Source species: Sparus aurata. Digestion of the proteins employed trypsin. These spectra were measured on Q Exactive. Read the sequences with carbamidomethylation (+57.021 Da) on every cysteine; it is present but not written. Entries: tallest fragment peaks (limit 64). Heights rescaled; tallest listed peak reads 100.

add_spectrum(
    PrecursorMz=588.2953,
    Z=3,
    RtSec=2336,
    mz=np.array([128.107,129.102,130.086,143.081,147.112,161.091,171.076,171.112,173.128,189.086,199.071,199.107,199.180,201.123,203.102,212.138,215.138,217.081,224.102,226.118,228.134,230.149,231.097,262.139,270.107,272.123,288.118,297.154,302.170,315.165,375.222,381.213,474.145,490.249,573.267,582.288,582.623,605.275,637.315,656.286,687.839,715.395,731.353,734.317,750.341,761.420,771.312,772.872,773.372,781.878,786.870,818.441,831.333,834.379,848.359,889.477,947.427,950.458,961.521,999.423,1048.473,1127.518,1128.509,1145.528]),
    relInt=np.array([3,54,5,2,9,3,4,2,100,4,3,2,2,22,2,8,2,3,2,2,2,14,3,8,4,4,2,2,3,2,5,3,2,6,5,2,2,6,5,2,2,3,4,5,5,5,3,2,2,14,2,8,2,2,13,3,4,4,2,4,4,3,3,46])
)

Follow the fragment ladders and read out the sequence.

With a charge of 3+, the precursor at m/z 588.2953 amounts to 1761.864 Da as a neutral molecule.

y ions: C-terminus first, starting mass water plus a proton (19.018):
y1 147.112: +128.094 = K
y2 262.139: +115.027 = D
y3 375.222: +113.083 = L/I
y5 605.275: +230.053 = tentatively D + D
y6 734.317: +129.042 = E
y7 848.359: +114.042 = N
y8 947.427: +99.068 = V
y9 1048.473: +101.046 = T
y10 1145.528: +97.055 = P
Whole peptide (MH+) minus the last y ion: 617.34 = a gap that this step does not resolve

From the N-terminus, the b series, with one proton (1.007) as its origin:
b2 201.123: +200.116 = a gap that could be L/I + S, or T + V
b3 302.170: +101.047 = T
b5 490.249: +188.079 = a gap that could be G + M, or S + T
b7 715.395: +225.146 = a gap that could be K + P

From b 490.249, y 1145.528 and the neutral mass: 128.10 = K

Result: [gap 200.116]T[gap 188.079]KPTVNE[gap 230.053]LDK, incomplete where a mass is shown. Each L may be isoleucine.

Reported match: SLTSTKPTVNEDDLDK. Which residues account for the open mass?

200.116 Da is SL, whose residues add up to 200.116.
188.079 Da is ST, whose residues add up to 188.080.
230.053 Da is DD, whose residues add up to 230.054.
Total: 1761.863 Da calculated, 1761.864 Da from the precursor.

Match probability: 99%
Peak labels:
147.112 → y1
262.139 → y2
375.222 → y3
605.275 → y5
734.317 → y6
848.359 → y7
947.427 → y8
1048.473 → y9
1145.528 → y10
573.267 → y10++
687.839 → y12++
731.353 → y13++
781.878 → y14++
201.123 → b2
302.170 → b3
490.249 → b5
715.395 → b7
637.315 → b12++
129.102 → y1-H2O
130.086 → y1-NH3
831.333 → y7-NH3
1127.518 → y10-H2O
1128.509 → y10-NH3
772.872 → y14-H2O++
773.372 → y14-NH3++
173.128 → a2
582.288 → parent-H2O+++
161.091 → int. TS-CO
171.076 → int. TS-H2O
171.112 → int. PT-CO
189.086 → int. TS
199.107 → int. PT
212.138 → int. TK-H2O
215.138 → int. LT
230.149 → int. TK
297.154 → int. TVN-H2O
315.165 → int. TVN
474.145 → int. NEDD
656.286 → int. PTVNED
582.623 → parent-H2O+++ 13C